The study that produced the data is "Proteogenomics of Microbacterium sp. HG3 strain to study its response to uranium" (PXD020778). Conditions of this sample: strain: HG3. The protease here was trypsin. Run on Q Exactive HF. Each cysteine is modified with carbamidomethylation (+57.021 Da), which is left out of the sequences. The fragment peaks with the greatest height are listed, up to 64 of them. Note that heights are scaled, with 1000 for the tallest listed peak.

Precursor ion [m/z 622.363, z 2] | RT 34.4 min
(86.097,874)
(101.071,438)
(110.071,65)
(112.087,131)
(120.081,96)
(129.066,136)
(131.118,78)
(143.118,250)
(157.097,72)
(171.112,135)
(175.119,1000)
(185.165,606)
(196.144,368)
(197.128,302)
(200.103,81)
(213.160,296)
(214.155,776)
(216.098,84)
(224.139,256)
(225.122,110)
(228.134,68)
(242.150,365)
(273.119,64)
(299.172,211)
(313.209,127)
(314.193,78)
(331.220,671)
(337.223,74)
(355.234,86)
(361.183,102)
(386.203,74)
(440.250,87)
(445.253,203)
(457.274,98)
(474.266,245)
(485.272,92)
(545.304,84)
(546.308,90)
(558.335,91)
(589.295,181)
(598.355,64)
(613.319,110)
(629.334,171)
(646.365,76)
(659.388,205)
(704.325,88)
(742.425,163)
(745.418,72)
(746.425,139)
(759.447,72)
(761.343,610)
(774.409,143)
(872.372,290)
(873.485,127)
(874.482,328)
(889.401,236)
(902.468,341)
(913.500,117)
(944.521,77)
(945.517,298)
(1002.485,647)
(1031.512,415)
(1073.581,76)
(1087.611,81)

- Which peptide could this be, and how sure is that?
  VGTNLLSIDRR, probable, 90%

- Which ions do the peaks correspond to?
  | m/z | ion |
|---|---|
| 175.119 | y1 |
| 331.220 | y2 |
| 646.365 | y5 |
| 759.447 | y6 |
| 157.097 | b2 |
| 485.272 | b5 |
| 598.355 | b6 |
| 913.500 | b9 |
| 313.209 | y2-H2O |
| 314.193 | y2-NH3 |
| 629.334 | y5-NH3 |
| 742.425 | y6-NH3 |
| 457.274 | a5 |
| 273.119 | int(GTN) |
| 386.203 | int(GTNL) |
| 86.097 | imm. L/I |
| 112.087 | imm. R-NH3 |
Further peaks fit a co-eluting peptide: QILQGDDIADR (2+), giving b2 242.150, b3 355.234, y3 361.183, y4 474.266, y5 589.295, y6 704.325, y7 761.343, y8 889.401, y9 1002.485